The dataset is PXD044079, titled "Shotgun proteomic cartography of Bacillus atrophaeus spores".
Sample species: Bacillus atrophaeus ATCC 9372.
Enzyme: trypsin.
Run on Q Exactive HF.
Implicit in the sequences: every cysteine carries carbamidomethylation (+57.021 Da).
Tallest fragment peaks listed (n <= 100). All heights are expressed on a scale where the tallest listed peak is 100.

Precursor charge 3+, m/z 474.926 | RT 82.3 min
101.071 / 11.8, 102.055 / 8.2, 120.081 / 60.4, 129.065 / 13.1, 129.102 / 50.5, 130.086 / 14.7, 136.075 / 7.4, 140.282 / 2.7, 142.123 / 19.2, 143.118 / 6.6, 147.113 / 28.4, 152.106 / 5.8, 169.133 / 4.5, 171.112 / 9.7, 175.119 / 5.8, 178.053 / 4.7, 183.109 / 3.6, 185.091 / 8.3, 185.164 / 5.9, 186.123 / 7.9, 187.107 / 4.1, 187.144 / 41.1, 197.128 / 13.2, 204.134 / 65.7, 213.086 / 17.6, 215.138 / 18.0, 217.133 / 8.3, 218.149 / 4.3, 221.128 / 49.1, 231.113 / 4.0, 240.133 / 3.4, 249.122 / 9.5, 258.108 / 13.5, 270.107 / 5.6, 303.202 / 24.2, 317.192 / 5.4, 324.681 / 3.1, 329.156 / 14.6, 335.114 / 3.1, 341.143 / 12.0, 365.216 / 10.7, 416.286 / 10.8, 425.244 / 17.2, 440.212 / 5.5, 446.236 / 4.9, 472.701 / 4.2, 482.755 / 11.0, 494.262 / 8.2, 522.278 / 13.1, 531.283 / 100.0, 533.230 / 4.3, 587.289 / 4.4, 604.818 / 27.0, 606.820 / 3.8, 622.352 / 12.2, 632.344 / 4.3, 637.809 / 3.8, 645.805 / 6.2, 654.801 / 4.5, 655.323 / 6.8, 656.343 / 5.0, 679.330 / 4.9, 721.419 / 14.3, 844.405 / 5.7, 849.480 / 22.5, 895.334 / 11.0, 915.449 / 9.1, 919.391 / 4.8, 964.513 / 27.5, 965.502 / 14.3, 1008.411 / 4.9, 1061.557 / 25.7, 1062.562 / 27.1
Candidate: ITFPDGAVKEFAK
How sure: 0.99
Mods: none; Elemental formula: C67H103N15O19; Share of listed intensity explained: 69%; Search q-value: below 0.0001; Protein: Threonine--tRNA ligase (thrS, A0ABM5LZS5); Location: 7-19; Species: Bacillus atrophaeus; Order not fixed by the main ion series: I1-T2, G6-A7
Peak annotations:
101.071,internal-GA-CO
102.055,imm(E)
120.081,imm(F)
129.065,internal-GA
129.102,y1-H2O
130.086,y1-NH3
143.118,internal-AV-CO
147.113,y1
171.112,internal-AV
183.109,y3++
185.091,internal-PD-CO
187.144,a2
197.128,b2-H2O
213.086,internal-PD
215.138,b2
218.149,y2
221.128,internal-TF-CO
231.113,internal-TF-H2O
249.122,internal-TF
270.107,internal-PDG
341.143,internal-PDGA
365.216,y3
425.244,y8++
440.212,internal-PDGAV
482.755,y9++
494.262,y4
522.278,y10-H2O++
531.283,y10++
604.818,y11++
622.352,y5
721.419,y6
849.480,y8
964.513,y9
1061.557,y10
1062.562,y10 isotope